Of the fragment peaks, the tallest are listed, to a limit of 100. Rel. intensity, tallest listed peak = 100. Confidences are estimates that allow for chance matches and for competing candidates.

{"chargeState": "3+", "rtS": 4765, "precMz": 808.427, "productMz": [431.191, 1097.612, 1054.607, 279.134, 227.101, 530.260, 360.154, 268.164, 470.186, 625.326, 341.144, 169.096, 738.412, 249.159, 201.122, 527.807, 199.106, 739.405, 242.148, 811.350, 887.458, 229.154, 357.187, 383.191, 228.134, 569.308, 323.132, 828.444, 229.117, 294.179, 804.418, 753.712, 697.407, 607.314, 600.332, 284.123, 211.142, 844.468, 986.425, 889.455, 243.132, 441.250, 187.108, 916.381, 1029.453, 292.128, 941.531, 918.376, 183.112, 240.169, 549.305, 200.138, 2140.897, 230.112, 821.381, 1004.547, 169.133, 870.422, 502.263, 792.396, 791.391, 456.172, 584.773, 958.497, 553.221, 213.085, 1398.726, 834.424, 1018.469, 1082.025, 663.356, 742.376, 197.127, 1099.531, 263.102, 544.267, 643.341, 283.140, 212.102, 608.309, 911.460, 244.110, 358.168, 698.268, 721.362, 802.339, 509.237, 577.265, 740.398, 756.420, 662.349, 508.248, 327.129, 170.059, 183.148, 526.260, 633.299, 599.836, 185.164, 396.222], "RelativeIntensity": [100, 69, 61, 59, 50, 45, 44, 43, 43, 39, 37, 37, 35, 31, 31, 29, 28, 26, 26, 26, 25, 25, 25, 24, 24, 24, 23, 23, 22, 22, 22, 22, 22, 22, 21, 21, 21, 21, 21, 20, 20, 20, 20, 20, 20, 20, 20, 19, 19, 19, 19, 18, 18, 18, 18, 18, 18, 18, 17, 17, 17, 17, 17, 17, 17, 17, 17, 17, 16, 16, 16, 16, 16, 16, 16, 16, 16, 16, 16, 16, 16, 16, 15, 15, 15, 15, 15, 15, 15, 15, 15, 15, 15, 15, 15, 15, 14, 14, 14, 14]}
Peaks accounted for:
294.179  y(2) +FK
441.250  y(3) +F
569.308  y(4) +Q
740.398  y(5) +K(carb)
887.458  y(6) +F
1097.612  y(8) +PL
549.305  y(8)^2
599.836  y(9)^2 +T
721.362  y(12)^2 +GGE
834.424  y(14)^2 +PE
230.112  b(2) +QT
358.168  b(3) +Q
544.267  b(5) +VS
643.341  b(6) +V
756.420  b(7) +L
212.102  b(2)-H2O
213.085  b(2)-NH3
341.144  b(3)-NH3
526.260  b(5)-H2O
625.326  b(6)-H2O
738.412  b(7)-H2O
739.405  b(7)-NH3
284.123  int PEG
470.186  int PEGGE
Top hit: QTQVSVLPEGGETPLFK(carb)QFFK
Match confidence: 80%
Measured neutral mass: 2422.259 Da

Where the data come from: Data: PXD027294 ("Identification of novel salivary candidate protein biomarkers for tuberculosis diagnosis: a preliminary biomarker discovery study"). This one is from Homo sapiens. Salivary proteins methanol/chloroform precipitated, FASP trypsin digestion, C18 desalting; nanoLC C18 (60 min 6-40% acetonitrile gradient) on Q Exactive Orbitrap, top-10 data-dependent acquisition, positive mode. Recorded for this sample: material: saliva. Proteolytic enzyme: trypsin. The fragmentation method was HCD, and the measurements were made on Q Exactive.